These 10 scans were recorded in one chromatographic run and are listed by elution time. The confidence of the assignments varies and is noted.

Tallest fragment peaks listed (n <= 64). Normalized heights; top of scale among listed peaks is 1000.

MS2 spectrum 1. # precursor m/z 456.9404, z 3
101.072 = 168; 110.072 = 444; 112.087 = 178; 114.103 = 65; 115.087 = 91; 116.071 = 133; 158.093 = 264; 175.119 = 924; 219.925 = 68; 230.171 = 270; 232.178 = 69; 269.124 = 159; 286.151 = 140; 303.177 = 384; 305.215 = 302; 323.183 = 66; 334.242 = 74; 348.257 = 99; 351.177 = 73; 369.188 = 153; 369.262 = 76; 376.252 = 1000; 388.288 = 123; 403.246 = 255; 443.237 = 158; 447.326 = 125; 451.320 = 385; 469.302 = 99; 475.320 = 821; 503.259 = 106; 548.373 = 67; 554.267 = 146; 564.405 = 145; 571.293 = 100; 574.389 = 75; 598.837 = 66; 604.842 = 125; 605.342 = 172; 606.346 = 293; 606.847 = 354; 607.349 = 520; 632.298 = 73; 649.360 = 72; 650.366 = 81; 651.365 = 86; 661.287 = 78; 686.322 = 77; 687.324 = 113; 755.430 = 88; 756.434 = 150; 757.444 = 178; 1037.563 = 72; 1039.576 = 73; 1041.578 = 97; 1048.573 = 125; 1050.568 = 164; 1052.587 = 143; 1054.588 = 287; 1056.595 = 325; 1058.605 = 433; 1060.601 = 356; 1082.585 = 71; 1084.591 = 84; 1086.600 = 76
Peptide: (tmtpro)-K(tmtpro)EAEAGR
Conf.: 85%
Modified residues: a TMTpro tag on the N-terminus and a TMTpro tag on K1; Mass error: -1.8 ppm; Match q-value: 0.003
Explained peaks: 175.119 -> y(1), 303.177 -> y(3), 503.259 -> y(5), 632.298 -> y(6), 369.262 -> b(1)^2+, 469.302 -> b(3)^2+, 158.093 -> y(1)-NH3, 286.151 -> y(3)-NH3, 112.087 -> Imm-R-NH3, 305.215 -> intact tag

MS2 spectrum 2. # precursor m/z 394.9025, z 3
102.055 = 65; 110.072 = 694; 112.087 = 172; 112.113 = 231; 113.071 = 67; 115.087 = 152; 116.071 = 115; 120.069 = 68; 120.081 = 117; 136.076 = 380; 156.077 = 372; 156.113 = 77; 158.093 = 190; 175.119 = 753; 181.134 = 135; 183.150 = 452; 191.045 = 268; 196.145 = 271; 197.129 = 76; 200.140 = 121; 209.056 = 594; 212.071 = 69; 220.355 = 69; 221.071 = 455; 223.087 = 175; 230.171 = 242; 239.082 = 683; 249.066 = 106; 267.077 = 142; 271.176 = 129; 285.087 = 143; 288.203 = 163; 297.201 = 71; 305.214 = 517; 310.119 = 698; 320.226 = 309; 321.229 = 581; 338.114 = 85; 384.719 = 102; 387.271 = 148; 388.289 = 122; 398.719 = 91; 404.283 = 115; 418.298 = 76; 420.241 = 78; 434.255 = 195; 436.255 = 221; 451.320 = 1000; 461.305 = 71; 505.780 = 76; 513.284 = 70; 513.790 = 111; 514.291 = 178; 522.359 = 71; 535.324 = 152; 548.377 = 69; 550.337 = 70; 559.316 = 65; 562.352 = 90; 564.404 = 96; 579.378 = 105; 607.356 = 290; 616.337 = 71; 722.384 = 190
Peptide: (tmtpro)-RDGYVLR
Conf.: 98%
Modified residues: a TMTpro tag on the N-terminus; Mass error: +1.3 ppm; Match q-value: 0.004
Explained peaks: 175.119 -> y(1), 288.203 -> y(2), 387.271 -> y(3), 550.337 -> y(4), 607.356 -> y(5), 722.384 -> y(6), 398.719 -> b(4)^2+, 158.093 -> y(1)-NH3, 271.176 -> y(2)-NH3, 559.316 -> b(2)-NH3, 616.337 -> b(3)-NH3, 112.087 -> Imm-R-NH3, 136.076 -> Imm-Y, 305.214 -> intact tag

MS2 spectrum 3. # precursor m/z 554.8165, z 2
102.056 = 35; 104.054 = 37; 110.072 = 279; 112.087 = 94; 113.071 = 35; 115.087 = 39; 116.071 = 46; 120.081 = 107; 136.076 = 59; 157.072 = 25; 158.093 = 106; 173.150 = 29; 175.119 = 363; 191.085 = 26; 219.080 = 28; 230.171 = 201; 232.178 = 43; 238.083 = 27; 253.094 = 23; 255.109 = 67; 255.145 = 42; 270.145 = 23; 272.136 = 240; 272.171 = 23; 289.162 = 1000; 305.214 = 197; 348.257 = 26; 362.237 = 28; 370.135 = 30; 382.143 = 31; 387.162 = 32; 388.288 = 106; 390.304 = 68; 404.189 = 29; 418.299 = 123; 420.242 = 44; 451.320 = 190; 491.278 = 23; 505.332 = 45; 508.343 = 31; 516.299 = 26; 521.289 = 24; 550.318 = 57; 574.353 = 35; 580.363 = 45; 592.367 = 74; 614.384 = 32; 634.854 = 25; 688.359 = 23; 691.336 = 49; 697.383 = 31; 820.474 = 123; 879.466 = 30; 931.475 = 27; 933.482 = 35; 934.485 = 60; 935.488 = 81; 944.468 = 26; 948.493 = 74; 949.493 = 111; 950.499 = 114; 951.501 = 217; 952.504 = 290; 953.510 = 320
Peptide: (tmtpro)-ISSLDNR
Conf.: 90%
Modified residues: a TMTpro tag on the N-terminus; Mass error: -2.2 ppm; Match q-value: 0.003
Explained peaks: 175.119 -> y(1), 289.162 -> y(2), 404.189 -> y(3), 691.336 -> y(6), 418.299 -> b(1), 505.332 -> b(2), 592.367 -> b(3), 820.474 -> b(5), 158.093 -> y(1)-NH3, 272.136 -> y(2)-NH3, 387.162 -> y(3)-NH3, 574.353 -> b(3)-H2O, 390.304 -> a(1), 112.087 -> Imm-R-NH3, 305.214 -> intact tag

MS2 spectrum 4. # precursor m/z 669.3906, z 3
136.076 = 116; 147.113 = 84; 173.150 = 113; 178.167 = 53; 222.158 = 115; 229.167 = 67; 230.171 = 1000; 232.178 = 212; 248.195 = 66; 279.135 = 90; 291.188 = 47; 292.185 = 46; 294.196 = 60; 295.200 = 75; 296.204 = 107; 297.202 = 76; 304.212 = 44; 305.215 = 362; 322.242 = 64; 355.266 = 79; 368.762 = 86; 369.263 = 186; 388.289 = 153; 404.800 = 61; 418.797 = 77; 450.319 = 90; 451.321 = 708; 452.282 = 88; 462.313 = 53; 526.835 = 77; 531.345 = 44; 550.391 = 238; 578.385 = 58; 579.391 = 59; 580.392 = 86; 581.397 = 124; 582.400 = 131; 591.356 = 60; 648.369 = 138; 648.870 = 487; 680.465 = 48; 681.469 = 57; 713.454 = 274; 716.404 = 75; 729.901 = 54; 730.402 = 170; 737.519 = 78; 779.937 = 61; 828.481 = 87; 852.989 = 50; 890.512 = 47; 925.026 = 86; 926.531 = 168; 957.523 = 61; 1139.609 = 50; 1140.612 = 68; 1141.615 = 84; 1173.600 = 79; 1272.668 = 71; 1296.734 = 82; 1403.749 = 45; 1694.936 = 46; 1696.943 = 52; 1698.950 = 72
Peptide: (tmtpro)-K(tmtpro)TVDENYPK(tmtpro)
Conf.: 75%
Explained peaks: 451.321 -> y(1), 737.519 -> b(1), 369.263 -> b(1)^2+, 526.835 -> b(4)^2+, 591.356 -> b(5)^2+, 531.345 -> y(2)-NH3, 136.076 -> Imm-Y, 305.215 -> intact tag

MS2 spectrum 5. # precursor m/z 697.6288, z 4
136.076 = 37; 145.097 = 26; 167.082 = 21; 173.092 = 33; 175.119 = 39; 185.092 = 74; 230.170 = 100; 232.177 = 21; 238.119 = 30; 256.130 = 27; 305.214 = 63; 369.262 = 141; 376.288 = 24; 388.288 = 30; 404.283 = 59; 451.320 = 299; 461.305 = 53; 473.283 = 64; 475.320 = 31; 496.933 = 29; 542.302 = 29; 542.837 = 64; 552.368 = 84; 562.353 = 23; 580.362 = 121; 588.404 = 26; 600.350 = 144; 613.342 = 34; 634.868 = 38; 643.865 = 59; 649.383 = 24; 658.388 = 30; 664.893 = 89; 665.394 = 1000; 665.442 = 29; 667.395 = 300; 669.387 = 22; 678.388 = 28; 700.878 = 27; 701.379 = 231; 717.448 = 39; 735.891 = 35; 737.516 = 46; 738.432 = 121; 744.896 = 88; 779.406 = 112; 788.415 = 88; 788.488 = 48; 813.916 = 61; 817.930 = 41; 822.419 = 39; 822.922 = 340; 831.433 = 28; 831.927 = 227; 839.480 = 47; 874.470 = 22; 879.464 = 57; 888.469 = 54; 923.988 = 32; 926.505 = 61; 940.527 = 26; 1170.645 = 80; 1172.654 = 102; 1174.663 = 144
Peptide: no reliable match

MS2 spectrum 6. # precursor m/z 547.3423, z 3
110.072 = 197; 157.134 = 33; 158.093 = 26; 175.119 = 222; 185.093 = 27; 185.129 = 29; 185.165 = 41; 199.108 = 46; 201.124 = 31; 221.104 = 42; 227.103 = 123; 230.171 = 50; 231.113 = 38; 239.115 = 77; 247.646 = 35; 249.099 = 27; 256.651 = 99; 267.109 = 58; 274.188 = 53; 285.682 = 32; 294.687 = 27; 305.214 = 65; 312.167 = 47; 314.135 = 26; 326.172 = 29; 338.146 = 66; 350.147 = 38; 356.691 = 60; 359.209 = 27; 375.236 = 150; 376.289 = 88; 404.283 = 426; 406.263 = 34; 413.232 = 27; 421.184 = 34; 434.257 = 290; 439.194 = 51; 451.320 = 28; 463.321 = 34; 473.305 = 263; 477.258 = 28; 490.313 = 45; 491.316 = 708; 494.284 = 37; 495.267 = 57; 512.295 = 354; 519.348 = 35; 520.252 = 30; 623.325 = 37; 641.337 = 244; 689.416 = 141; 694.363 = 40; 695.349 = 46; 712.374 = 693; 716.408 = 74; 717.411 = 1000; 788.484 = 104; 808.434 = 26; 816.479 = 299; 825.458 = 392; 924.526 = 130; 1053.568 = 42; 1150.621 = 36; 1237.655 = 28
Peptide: (tmtpro)-VSK(tmtpro)EGRSIR
Conf.: 75%
Explained peaks: 175.119 -> y(1), 375.236 -> y(3), 404.283 -> b(1), 491.316 -> b(2), 158.093 -> y(1)-NH3, 473.305 -> b(2)-H2O, 376.289 -> a(1), 463.321 -> a(2), 305.214 -> intact tag
Probably mixed in: (tmtpro)-VSPEVIAEHTVR (3+), giving 274.188 -> y(2), 512.295 -> y(4), 641.337 -> y(5), 712.374 -> y(6), 717.411 -> b(4), 816.479 -> b(5), 825.458 -> y(7), 924.526 -> y(8), 1053.568 -> y(9), 1150.621 -> y(10), 1237.655 -> y(11)

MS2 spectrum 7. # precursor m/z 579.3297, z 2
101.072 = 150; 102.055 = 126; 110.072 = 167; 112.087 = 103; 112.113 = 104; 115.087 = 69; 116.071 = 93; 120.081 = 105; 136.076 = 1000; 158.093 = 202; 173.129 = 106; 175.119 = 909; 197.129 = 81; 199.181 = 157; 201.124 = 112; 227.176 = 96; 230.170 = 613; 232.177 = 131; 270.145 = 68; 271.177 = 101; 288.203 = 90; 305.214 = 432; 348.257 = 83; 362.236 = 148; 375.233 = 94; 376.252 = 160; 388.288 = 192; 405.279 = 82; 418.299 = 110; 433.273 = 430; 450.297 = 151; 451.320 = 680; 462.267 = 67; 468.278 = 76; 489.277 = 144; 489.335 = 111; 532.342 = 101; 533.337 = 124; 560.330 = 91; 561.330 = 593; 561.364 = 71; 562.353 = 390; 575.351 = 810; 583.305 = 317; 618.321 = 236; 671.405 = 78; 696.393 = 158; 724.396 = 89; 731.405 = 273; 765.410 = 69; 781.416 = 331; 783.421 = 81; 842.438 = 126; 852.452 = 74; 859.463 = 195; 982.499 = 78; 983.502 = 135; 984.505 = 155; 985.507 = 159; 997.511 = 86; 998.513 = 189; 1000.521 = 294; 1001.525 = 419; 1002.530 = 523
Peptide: (tmtpro)-YDLSSIR
Conf.: 90%
Modified residues: a TMTpro tag on the N-terminus; Mass error: +3.1 ppm; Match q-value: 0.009
Explained peaks: 175.119 -> y(1), 288.203 -> y(2), 375.233 -> y(3), 462.267 -> y(4), 575.351 -> y(5), 468.278 -> b(1), 583.305 -> b(2), 696.393 -> b(3), 783.421 -> b(4), 158.093 -> y(1)-NH3, 271.177 -> y(2)-NH3, 765.410 -> b(4)-H2O, 112.087 -> Imm-R-NH3, 136.076 -> Imm-Y, 305.214 -> intact tag
Probably mixed in: (tmtpro)-GAQYGVQLENTVR (3+), giving 433.273 -> b(2), 489.277 -> y(4), 561.330 -> b(3), 618.321 -> y(5), 724.396 -> b(4), 731.405 -> y(6), 781.416 -> b(5), 859.463 -> y(7)

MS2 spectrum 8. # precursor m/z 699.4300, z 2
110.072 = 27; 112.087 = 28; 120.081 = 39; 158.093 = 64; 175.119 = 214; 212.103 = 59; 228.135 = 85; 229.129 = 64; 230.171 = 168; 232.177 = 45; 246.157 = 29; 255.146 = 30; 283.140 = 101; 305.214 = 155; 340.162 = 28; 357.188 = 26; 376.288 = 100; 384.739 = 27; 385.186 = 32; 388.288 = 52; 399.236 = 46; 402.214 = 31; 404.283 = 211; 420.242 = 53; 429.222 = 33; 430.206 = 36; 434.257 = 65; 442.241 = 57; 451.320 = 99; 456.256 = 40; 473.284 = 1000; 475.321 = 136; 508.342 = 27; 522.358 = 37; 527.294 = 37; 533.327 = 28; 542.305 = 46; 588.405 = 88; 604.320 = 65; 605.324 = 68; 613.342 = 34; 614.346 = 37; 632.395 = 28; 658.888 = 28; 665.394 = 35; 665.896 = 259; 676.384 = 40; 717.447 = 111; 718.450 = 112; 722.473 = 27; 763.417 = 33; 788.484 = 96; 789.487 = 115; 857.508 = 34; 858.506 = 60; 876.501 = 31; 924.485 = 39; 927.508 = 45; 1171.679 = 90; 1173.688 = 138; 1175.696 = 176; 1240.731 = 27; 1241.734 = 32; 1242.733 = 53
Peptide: (tmtpro)-ELESLAK(tmtpro)
Conf.: 65%
Explained peaks: 451.320 -> y(1), 522.358 -> y(2), 722.473 -> y(4), 434.257 -> b(1), 676.384 -> b(3), 763.417 -> b(4), 876.501 -> b(5), 305.214 -> intact tag

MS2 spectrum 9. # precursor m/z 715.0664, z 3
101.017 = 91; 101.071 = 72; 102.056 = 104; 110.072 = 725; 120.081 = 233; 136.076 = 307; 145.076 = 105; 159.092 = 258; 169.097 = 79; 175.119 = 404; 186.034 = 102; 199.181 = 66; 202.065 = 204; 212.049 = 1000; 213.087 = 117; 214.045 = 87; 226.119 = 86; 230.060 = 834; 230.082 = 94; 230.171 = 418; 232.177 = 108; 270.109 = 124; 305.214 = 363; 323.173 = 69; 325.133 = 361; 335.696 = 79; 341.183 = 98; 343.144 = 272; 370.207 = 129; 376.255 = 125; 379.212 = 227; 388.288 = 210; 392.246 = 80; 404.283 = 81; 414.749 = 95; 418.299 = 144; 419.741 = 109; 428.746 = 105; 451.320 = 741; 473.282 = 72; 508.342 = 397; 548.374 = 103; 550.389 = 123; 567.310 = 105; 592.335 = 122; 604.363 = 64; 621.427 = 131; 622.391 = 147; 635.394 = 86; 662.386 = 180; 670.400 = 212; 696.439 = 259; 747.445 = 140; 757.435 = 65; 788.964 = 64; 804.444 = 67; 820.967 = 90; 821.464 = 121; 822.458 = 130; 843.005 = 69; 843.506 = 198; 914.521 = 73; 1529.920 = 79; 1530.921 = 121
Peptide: unidentified

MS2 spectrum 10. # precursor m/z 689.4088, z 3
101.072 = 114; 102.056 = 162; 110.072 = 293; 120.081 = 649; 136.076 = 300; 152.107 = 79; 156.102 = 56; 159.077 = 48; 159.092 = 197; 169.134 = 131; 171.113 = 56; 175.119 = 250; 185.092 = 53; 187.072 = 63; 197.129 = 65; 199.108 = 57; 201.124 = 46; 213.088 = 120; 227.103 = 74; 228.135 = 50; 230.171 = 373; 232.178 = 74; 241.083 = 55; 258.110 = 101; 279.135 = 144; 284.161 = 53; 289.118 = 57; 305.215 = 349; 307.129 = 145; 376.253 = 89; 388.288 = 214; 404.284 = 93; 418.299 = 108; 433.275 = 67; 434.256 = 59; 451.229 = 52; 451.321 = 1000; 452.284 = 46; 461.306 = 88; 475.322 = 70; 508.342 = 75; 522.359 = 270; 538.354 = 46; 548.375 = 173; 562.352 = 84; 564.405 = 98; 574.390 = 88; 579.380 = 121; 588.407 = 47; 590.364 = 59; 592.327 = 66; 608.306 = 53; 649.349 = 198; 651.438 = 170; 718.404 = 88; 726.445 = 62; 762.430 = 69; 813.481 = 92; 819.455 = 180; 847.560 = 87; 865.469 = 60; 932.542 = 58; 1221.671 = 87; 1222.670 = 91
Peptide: (tmtpro)-ETNIGLGETPVSIK(tmtpro)
Conf.: 90%
Modified residues: a TMTpro tag on the N-terminus and a TMTpro tag on K14; Mass error: +6.3 ppm; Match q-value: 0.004
Explained peaks: 451.321 -> y(1), 564.405 -> y(2), 651.438 -> y(3), 847.560 -> y(5), 434.256 -> b(1), 649.349 -> b(3), 762.430 -> b(4), 819.455 -> b(5), 932.542 -> b(6), 228.135 -> internal-GLG, 284.161 -> internal-PVS, 102.056 -> Imm-E, 305.215 -> intact tag

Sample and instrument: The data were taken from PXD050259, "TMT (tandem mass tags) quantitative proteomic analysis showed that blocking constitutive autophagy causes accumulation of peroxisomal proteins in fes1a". Sample: Arabidopsis thaliana. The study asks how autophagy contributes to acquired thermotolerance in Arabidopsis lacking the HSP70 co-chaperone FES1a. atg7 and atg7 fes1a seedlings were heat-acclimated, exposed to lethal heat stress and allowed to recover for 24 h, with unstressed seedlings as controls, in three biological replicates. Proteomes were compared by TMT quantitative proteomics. Experimental condition: material: seedlings; medium: MS solid medium. Digest: trypsin. Peptides were fragmented with HCD and the spectra were recorded on Q Exactive HF.